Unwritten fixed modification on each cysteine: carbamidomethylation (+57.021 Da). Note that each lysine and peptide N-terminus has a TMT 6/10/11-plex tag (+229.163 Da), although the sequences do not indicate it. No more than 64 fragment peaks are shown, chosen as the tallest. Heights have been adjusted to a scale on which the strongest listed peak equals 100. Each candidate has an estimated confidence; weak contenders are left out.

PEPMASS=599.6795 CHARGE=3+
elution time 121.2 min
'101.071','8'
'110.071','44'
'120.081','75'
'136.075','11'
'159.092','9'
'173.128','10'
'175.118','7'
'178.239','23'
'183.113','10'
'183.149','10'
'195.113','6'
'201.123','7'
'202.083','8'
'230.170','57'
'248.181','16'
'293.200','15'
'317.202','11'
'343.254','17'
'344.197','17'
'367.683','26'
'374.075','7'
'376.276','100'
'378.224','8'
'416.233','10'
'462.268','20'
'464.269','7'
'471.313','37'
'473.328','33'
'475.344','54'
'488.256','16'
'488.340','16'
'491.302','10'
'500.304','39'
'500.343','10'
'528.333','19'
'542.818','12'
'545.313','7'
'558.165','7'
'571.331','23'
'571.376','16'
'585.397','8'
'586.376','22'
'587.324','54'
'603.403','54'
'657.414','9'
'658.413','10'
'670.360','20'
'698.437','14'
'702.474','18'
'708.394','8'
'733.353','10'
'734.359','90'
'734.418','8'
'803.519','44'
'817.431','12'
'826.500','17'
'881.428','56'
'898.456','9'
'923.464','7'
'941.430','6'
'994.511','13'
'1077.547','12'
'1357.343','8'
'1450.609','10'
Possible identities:
  EEVM(ox)FLTVQVK (confidence 99%)
Mods: oxidation on M4 | Elemental formula: C76[13C]8H139N15[15N]2O23S | Monoisotopic mass: 1796.0160 Da | Mass error: +0.4 ppm | Bonds covered: 9 of 10 | Source protein: Alpha-2-macroglobulin (A2M, A0ABI7YCN6) | Position in protein: 87-97
Fragment ions:
376.276,y1
475.344,y2
603.403,y3
702.474,y4
803.519,y5
488.256,b2
587.324,b3
734.359,b4
881.428,b5
994.511,b6
586.376,y3-NH3
670.360,b4-CH4SO
817.431,b5-CH4SO
1077.547,b7-H2O
173.128,int TV-CO
183.113,int TV-H2O
201.123,int TV
101.071,imm Q
120.081,imm F
230.170,intact tag

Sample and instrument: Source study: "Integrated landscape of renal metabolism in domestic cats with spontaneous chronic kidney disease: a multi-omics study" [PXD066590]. In terms of species, the sample is from Felis catus. Enzymatic digestion was performed using trypsin. Mass spectrometer used: Orbitrap Fusion Lumos.